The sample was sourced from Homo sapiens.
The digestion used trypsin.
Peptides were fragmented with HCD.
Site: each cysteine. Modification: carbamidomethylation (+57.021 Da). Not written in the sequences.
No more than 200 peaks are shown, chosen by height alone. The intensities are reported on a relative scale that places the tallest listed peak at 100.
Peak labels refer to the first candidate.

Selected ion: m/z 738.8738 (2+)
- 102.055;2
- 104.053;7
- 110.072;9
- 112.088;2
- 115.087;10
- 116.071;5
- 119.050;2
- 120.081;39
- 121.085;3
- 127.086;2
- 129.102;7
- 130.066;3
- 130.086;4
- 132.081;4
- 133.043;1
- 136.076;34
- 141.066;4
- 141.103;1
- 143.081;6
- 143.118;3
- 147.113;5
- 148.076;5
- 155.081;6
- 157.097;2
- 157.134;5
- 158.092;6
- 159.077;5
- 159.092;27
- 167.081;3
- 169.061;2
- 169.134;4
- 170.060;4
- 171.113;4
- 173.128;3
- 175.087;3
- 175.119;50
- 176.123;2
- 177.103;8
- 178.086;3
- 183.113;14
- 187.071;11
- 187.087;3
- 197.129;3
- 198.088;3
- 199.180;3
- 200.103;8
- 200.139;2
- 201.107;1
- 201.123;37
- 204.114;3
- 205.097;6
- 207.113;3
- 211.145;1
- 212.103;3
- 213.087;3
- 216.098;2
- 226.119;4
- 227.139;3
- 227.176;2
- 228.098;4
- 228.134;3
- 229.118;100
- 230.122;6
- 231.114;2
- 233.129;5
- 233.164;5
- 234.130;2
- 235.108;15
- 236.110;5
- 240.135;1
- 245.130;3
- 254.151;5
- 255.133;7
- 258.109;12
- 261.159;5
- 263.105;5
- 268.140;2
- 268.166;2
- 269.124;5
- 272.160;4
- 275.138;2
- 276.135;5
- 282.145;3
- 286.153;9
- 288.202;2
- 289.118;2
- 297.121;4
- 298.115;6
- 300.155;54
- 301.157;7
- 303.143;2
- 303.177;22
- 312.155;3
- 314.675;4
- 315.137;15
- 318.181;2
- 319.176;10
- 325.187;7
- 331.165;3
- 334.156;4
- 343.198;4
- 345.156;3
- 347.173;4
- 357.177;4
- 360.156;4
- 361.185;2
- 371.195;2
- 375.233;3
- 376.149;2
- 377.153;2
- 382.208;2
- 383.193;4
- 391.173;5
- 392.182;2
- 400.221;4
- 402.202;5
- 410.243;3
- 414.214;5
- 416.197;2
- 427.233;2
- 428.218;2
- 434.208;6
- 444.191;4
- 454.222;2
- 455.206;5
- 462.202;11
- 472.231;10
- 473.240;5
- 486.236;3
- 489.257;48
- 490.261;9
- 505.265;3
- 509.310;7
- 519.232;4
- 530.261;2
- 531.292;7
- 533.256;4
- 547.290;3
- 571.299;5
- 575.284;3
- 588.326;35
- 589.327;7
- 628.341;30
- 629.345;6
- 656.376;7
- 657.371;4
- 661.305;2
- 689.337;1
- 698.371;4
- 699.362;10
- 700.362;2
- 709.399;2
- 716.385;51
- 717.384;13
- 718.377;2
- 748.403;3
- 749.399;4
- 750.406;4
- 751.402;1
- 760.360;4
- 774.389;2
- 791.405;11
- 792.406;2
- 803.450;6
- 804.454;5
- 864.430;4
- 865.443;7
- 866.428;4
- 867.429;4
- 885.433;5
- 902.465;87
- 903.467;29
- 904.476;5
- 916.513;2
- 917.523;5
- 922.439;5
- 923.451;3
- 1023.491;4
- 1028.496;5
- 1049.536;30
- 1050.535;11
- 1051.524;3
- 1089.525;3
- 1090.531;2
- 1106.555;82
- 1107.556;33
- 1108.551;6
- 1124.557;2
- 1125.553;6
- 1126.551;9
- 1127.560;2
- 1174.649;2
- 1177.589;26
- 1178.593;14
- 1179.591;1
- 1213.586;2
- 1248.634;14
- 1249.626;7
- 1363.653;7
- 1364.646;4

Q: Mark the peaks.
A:
ion	m/z
b2	229.118
y6	902.465
y8	1106.555
b3	300.155
y5	716.385
y1	175.119
y3	489.257
immonium F	120.081
a2	201.123
y4	588.326
y8 isotope	1107.556
y7	1049.536
y6 isotope	903.467
immonium W	159.092
y9	1177.589
y2	303.177
y10	1248.634
y9 isotope	1178.593
y5 isotope	717.384
internal-DAA	258.109
internal-DA	187.071
y7 isotope	1050.535
y3-NH3	472.231
internal-AA-CO	115.087
y5-NH3	699.362
y3 isotope	490.261
y2-NH3	286.153
internal-GF-CO	177.103
internal-AAG	200.103
b3 isotope	301.157
y4 isotope	589.327
y11	1363.653
internal-AA	143.081
y8 2nd isotope	1108.551
internal-GF	205.097
b2 isotope	230.122
y1-NH3	158.092
y6 2nd isotope	904.476
internal-WQV	414.214
y6-NH3	885.433
internal-AGF	276.135
internal-DA-CO	159.077
y4-NH3	571.299
internal-FW	334.156
internal-AAGF	347.173
y11 isotope	1364.646
a5	400.221
a4	343.198
a3	272.160
internal-GFWQ	519.232
b3-H2O	282.145
y8-NH3	1089.525
immonium F isotope	121.085
a6	547.290
internal-QV	228.134
b6	575.284
immonium R-NH3	112.088
y1 isotope	176.123
internal-QV-CO	200.139
b5	428.218
y5-NH3 isotope	700.362
y8-NH3 isotope	1090.531
b4	371.195
y9 2nd isotope	1179.591
internal-AAG isotope	201.107

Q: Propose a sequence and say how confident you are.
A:
- LDAAGFWQVWQR, 0.99